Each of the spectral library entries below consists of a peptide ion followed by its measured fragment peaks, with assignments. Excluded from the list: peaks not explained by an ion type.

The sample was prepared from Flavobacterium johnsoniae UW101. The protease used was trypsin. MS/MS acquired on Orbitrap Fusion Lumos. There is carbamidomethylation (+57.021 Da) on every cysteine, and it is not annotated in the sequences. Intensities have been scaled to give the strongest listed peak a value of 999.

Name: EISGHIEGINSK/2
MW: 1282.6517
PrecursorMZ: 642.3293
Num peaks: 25
129.101 999 y1-H2O
130.085 206 y1-NH3
147.112 482 y1
215.138 347 a2
216.132 57 y2-H2O
234.143 155 y2
243.133 54 b2
282.118 61 internal SGH
348.186 95 y3
395.202 69 internal ISGH
449.241 71 y8 2+
496.248 81 a5
506.234 106 b5-H2O
518.291 125 y5
521.267 141 y10 2+
524.244 134 b5
619.321 51 b6-H2O
633.322 135 parent-H2O 2+
647.333 181 y6
748.359 48 b7-H2O
760.414 174 y7
805.379 80 b8-H2O
823.392 60 b8
897.475 71 y8
1041.526 194 y10
Match probability: 0.99

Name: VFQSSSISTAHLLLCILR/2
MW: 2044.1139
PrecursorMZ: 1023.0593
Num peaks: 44
175.118 129 y1
198.086 60 internal QS-H2O
201.122 37 internal SI
216.096 121 internal QS
219.148 286 a2
247.143 177 b2
274.121 42 internal LC
276.133 213 internal FQ
288.202 62 y2
363.164 60 internal FQS
375.201 169 b3
387.204 41 internal LLC
390.160 41 internal QSSS
401.286 63 y3
444.223 52 b4-H2O
462.230 58 b4
561.315 250 y4
618.286 38 b6-H2O
648.872 43 y11 2+
674.399 175 y5
787.481 385 y6
792.452 44 y14 2+
835.966 38 y15 2+
890.989 49 y16-H2O 2+
891.479 92 y16-NH3 2+
900.565 313 y7
973.523 44 y17 2+
1037.622 470 y8
1108.659 379 y9
1145.551 59 b11
1209.706 360 y10
1258.626 40 b12
1278.730 40 y11-H2O
1279.717 76 y11-NH3
1296.736 999 y11
1371.715 48 b13
1409.820 280 y12
1479.827 52 y13-NH3
1496.850 288 y13
1583.882 288 y14
1652.919 46 y15-H2O
1653.909 53 y15-H2O isotope
1670.912 373 y15
1798.973 57 y16
Match probability: 0.99

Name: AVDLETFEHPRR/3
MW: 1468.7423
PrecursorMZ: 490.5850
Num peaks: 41
143.117 713 a2
157.107 16 y1-H2O
171.112 203 b2
175.118 217 y1
201.122 193 internal DL-CO
215.102 37 internal VD
215.138 17 internal LE-CO
221.127 22 internal TF-CO
229.117 80 internal DL
243.133 22 internal LE
249.122 20 internal TF
254.160 19 internal PR
283.168 119 y4 2+
286.138 126 b3
347.689 19 y5 2+
358.159 46 internal DLE
411.244 94 y3-NH3
421.223 48 y6 2+
428.271 78 y3
459.207 22 internal DLET
463.235 36 y7-NH3 2+
471.746 223 y7 2+
527.261 50 y8-H2O 2+
527.760 56 y8-H2O 2+ isotope
536.267 216 y8 2+
548.302 70 y4-NH3
565.328 90 y4
583.802 23 y9-H2O 2+
584.300 48 y9-NH3 2+
592.809 463 y9 2+
641.317 66 y10-H2O 2+
641.812 151 y10-NH3 2+
650.321 999 y10 2+
677.343 44 y5-NH3
694.369 19 y5
699.855 60 y11 2+
824.410 51 y6-NH3
841.437 28 y6
925.456 63 y7-NH3
942.482 26 y7
1054.498 41 y8-NH3
Match probability: 0.99